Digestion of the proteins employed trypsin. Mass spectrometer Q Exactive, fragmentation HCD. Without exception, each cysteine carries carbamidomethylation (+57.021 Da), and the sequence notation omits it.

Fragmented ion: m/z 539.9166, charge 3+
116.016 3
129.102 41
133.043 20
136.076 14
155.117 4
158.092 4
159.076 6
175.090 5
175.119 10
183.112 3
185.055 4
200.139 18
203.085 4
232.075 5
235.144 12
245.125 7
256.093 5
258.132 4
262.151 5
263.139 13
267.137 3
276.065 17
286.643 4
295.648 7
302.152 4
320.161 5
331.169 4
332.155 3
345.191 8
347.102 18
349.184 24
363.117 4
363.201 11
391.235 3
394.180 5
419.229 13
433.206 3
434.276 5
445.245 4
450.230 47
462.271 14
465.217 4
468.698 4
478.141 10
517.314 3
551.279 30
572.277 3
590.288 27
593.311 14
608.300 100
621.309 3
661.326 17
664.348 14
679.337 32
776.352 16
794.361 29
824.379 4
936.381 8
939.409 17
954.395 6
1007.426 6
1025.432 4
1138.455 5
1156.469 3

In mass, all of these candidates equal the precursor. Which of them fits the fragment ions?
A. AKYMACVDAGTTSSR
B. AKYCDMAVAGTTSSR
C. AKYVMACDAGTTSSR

Choose C, AKYVMACDAGTTSSR.

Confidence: 98%
Fragment ions: 133.04 (imm(C(cam))); 136.08 (imm(Y)); 158.09 (y(1)-NH3); 159.08 (int. GT); 175.09 (int. MA-CO); 175.12 (y(1)); 183.11 (b(2)-NH3); 200.14 (b(2)); 203.09 (int. MA); 232.08 (int. AC); 235.14 (int. YV-CO); 245.13 (y(2)-NH3); 262.15 (y(2)); 263.14 (int. YV); 267.14 (y(5)-H2O++); 276.07 (int. CD); 295.65 (y(6)-H2O++); 302.15 (int. VMA); 331.17 (y(3)-H2O); 332.16 (y(3)-NH3); 345.19 (b(3)-H2O); 347.10 (int. ACD); 349.18 (y(3)); 363.12 (int. MAC); 363.20 (b(3)); 391.24 (int. KYV); 394.18 (int. YVM); 433.21 (y(4)-NH3); 434.28 (a(4)); 445.25 (b(4)-NH3); 450.23 (y(4)); 462.27 (b(4)); 465.22 (int. YVMA); 468.70 (y(9)-H2O++); 478.14 (int. MACD); 551.28 (y(5)); 590.29 (y(6)-H2O); 593.31 (b(5)); 608.30 (y(6)); 661.33 (y(7)-H2O); 664.35 (b(6)); 679.34 (y(7)); 776.35 (y(8)-H2O); 794.36 (y(8)); 824.38 (b(7)); 936.38 (y(9)-H2O); 939.41 (b(8)); 954.40 (y(9)); 1007.43 (y(10)-H2O); 1025.43 (y(10)); 1138.46 (y(11)-H2O); 1156.47 (y(11))